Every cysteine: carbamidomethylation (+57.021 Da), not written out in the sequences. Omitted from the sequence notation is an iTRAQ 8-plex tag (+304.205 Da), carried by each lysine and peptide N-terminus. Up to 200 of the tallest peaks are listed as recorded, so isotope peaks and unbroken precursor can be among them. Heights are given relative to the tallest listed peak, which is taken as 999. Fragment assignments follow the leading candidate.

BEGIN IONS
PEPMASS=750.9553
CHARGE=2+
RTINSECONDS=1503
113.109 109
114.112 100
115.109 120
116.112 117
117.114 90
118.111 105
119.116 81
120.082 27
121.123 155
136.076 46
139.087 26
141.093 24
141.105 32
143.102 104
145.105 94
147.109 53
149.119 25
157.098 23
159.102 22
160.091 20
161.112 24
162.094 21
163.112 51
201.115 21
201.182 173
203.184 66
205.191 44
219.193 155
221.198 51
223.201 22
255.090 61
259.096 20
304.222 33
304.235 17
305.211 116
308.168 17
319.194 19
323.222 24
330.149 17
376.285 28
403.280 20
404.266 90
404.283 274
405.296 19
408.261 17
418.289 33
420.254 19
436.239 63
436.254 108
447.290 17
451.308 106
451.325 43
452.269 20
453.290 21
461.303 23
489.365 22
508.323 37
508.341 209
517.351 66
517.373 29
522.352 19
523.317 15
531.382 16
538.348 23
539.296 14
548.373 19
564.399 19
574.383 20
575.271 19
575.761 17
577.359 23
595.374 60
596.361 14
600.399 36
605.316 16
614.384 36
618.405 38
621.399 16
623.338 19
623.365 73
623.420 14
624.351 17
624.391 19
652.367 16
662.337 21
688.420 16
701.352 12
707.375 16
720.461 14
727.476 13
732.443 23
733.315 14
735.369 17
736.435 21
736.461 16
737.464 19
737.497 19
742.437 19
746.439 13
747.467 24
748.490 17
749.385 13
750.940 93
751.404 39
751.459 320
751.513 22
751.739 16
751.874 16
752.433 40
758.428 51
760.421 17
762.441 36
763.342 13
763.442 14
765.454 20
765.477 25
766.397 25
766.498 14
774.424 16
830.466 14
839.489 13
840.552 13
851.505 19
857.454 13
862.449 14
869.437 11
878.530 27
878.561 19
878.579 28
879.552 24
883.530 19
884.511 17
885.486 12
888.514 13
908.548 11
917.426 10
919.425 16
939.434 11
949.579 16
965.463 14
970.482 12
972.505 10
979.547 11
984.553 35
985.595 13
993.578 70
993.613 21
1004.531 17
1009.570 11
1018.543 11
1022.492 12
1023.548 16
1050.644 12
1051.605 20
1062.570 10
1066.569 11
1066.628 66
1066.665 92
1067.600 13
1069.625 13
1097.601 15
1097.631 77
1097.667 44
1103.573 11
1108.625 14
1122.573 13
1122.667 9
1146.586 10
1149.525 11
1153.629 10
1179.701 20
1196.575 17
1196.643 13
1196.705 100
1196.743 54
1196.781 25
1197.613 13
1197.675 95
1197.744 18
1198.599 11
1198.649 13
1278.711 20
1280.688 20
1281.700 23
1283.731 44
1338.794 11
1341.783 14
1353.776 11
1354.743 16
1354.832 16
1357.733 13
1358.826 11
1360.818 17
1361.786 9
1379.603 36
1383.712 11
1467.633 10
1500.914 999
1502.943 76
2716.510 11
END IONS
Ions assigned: 451.33: y1 +K; 508.34: y2 +G; 623.37: y3 +N(deam); 736.46: y4 +I; 883.53: y5 +F; 984.55: y6 +T; 1097.67: y7 +I; 404.28: b1 +V; 517.37: b2 +I; 618.41: b3 +T; 765.48: b4 +F; 878.56: b5 +I; 993.58: b6 +N(deam); 600.40: b3-H2O; 747.47: b4-H2O; 376.29: a1; 489.37: a2; 305.21: cleaved tag; 113.11: tag reporter; 114.11: tag reporter; 115.11: tag reporter; 116.11: tag reporter; 117.11: tag reporter; 118.11: tag reporter; 119.12: tag reporter; 121.12: tag reporter
Candidate sequences:
#1 VITFIN(deam)GK	99%
Mods: deamidation on N6 | Elemental formula: C56[13C]14H117N15[15N]2O18 | Bonds covered: 7 of 7 | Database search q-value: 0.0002 | Neutral mass: 1499.896 Da

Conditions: The analysed material came from Arachis hypogaea. Conditions of this sample: run type: fraction series; material: shell; extract: high-pH reversed-phase peptide fraction; itraq channels: mixed treatment conditions. Protease for the digest: trypsin. Measurements were performed with TripleTOF 5600 as the instrument.